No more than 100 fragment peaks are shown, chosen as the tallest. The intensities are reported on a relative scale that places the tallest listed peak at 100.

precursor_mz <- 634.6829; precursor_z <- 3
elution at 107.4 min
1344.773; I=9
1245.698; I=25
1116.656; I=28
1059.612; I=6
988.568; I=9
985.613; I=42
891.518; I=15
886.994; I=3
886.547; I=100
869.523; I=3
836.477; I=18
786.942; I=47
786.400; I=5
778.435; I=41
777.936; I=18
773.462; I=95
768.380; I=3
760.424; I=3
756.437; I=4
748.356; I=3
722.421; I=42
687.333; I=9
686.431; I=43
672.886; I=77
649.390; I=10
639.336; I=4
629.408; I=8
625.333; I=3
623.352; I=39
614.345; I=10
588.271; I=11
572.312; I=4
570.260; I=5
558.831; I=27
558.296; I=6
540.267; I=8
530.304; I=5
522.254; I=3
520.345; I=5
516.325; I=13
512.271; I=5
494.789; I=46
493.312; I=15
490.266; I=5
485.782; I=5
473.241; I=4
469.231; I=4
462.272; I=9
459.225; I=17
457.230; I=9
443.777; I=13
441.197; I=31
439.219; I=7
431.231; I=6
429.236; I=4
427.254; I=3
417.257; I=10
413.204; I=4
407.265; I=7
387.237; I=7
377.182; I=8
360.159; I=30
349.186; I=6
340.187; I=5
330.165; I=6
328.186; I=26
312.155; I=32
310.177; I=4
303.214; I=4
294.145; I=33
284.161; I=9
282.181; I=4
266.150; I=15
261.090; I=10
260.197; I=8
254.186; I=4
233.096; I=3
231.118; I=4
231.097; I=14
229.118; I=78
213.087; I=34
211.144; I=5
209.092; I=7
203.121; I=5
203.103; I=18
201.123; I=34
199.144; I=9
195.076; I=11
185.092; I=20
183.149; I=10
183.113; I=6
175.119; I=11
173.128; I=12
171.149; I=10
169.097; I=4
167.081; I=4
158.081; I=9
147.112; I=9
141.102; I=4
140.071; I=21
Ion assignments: 175.119 (y(1)), 303.214 (y(2)), 417.257 (y(3)), 516.325 (y(4)), 629.408 (y(5)), 686.431 (y(6)), 773.462 (y(7)), 387.237 (y(7)(2+)), 886.547 (y(8)), 443.777 (y(8)(2+)), 985.613 (y(9)), 493.312 (y(9)(2+)), 1116.656 (y(10)), 558.831 (y(10)(2+)), 1245.698 (y(11)), 623.352 (y(11)(2+)), 1344.773 (y(12)), 672.886 (y(12)(2+)), 722.421 (y(13)(2+)), 786.942 (y(14)(2+)), 836.477 (y(15)(2+)), 886.994 (y(16)(2+)), 231.097 (b(2)), 330.165 (b(3)), 756.437 (y(7)-NH3), 869.523 (y(8)-NH3), 614.345 (y(11)-H2O(2+)), 777.936 (y(14)-H2O(2+)), 778.435 (y(14)-NH3(2+)), 213.087 (b(2)-H2O), 312.155 (b(3)-H2O), 441.197 (b(4)-H2O), 540.267 (b(5)-H2O), 639.336 (b(6)-H2O), 768.380 (b(7)-H2O), 203.103 (a(2)), 171.149 (internal VV-CO), 173.128 (internal TV-CO), 183.113 (internal TV-H2O), 199.144 (internal VV), 201.123 (internal TV), 203.121 (internal MV-CO), 229.118 (internal VE), 231.118 (internal MV), 233.096 (internal EM-CO), 261.090 (internal EM), 310.177 (internal VEV-H2O), 328.186 (internal VEV), 360.159 (internal VEM), 427.254 (internal VEVV), 429.236 (internal TVEV), 431.231 (internal MVLS), 457.230 (internal EVVE), 459.225 (internal VVEM), 473.241 (internal EMVL)
Plausible peptides:
1. ETVEVVEMVLSGLVNKR | high
Chemical formula: C82H144N22O27S
Precursor mass error: -1.2 ppm
Matched intensity: 75%
Bonds covered: 16 of 16
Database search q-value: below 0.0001
Species: Paracoccus denitrificans

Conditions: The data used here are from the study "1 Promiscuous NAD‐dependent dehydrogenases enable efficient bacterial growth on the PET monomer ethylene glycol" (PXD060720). Organism of origin: Paracoccus denitrificans SD1. Protease used: trypsin. Acquisition: HCD on Orbitrap Exploris 480.